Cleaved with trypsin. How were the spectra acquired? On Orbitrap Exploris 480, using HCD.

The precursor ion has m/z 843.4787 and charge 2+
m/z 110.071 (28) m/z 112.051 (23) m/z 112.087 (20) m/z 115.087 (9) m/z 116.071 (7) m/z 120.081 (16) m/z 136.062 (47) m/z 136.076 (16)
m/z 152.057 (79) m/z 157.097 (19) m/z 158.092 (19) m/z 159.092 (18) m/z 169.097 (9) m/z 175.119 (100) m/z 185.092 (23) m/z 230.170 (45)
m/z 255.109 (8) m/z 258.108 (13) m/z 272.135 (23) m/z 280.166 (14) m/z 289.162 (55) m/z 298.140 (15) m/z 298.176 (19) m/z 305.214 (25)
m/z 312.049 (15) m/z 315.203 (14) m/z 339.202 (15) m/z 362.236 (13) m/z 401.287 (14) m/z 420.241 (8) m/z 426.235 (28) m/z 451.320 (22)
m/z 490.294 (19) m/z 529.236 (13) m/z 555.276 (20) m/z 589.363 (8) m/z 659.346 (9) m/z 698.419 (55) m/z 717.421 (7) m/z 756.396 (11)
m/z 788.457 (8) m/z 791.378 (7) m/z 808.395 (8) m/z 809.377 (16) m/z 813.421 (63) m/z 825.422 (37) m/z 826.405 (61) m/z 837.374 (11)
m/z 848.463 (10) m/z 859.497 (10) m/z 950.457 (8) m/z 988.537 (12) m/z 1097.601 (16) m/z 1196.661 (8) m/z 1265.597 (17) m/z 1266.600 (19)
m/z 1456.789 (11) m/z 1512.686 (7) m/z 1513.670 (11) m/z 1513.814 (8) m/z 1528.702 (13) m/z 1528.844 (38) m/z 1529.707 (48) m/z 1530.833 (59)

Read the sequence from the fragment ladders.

Since the precursor at m/z 843.4787 has charge 2+, its neutral mass is 1684.943 Da.

y series | from C-terminus | start H2O + H+ (19.018):
y1 175.119: +156.101 = R
y3 401.287: +226.168 = a gap consistent with L/I + L/I
y? 698.419: +297.132 = an unassigned stretch
y? 1097.601: +399.182 = an unassigned stretch
y? 1196.661: +99.060 = V
Last y -> MH+ (whole peptide): 489.29 = a gap that fits A + N, or G + Q, after taking off the terminal +304.21 (order open)

Beginning at a proton (1.007), read the b ions from the N-terminus:
b1 362.236: +361.229 = G with the terminal +304.21
b2 490.294: +128.058 = Q
b3 589.363: +99.069 = V
b? 717.421: +128.058 = a gap that fits Q, or A + G (order open)
b? 788.457: +71.036 = A
b? 859.497: +71.040 = A
b? 988.537: +129.040 = E

These steps get as far as [TMTpro]-GQV<128.058>AAE<297.132><226.168>R, leaving the gaps open.

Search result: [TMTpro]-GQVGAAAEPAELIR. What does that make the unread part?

The gap of 128.058 is GA, calculated 128.059.
The gap of 297.132 is PAE, calculated 297.132.
The gap of 226.168 is LI, calculated 226.168.
Whole peptide: calculated 1684.943 Da, measured 1684.943.

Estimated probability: 0.99
Marked peaks: 175.119 [y1], 698.419 [y6], 305.214 [intact tag], 112.087 [imm(R-17)], 158.092 [y1-17], 490.294 [b2], 1097.601 [y11], 298.140 [AEP internal], 401.287 [y3], 362.236 [b1], 988.537 [b8], 859.497 [b7], 589.363 [b3], 1196.661 [y12], 788.457 [b6], 717.421 [b5]